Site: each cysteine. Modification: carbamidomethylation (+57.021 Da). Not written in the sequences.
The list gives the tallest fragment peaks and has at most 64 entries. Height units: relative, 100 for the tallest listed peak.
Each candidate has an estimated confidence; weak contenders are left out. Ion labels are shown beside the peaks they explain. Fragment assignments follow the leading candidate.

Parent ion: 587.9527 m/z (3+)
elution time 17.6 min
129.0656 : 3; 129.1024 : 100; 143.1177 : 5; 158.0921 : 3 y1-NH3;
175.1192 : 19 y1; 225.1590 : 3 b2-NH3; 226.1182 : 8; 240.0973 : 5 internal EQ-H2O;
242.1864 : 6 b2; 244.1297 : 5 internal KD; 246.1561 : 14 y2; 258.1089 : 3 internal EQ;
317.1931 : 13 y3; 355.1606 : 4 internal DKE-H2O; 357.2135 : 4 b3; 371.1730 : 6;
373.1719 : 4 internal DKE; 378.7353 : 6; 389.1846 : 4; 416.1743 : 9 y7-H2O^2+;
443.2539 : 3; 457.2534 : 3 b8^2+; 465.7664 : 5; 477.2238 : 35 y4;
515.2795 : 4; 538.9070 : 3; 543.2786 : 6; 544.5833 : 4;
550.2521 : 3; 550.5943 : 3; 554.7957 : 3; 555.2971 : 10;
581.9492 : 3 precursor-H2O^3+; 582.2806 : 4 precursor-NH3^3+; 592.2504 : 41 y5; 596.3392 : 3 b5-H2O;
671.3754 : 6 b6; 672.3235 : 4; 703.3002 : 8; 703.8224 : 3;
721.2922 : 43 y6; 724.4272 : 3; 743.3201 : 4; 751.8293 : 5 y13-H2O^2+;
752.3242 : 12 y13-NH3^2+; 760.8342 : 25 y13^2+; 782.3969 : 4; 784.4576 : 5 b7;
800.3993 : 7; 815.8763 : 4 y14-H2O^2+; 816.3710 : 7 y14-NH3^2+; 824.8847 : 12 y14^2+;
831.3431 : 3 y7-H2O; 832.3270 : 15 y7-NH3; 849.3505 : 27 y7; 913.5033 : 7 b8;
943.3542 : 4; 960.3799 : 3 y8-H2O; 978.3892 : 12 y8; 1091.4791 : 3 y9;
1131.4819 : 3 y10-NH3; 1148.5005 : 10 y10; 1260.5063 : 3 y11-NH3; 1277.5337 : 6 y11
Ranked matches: {"LKDKEGLEQEDCAAR": 0.99}
Molecular formula: C71H120N22O28S
Error: -0.0 ppm
Backbone bonds with an ion: 14 of 14
Residues whose order the peaks leave open: none

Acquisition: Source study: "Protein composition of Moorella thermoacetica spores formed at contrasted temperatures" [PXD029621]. The sample material stems from Moorella thermoacetica ATCC 39073. Sample conditions: strain: ATCC 39073; material: spores; treatment: sporulation at 55 °C; medium: meat liver agar; extract: total spore protein extract. Proteolytic enzyme: trypsin. Which instrument and fragmentation? Exactive Plus and HCD.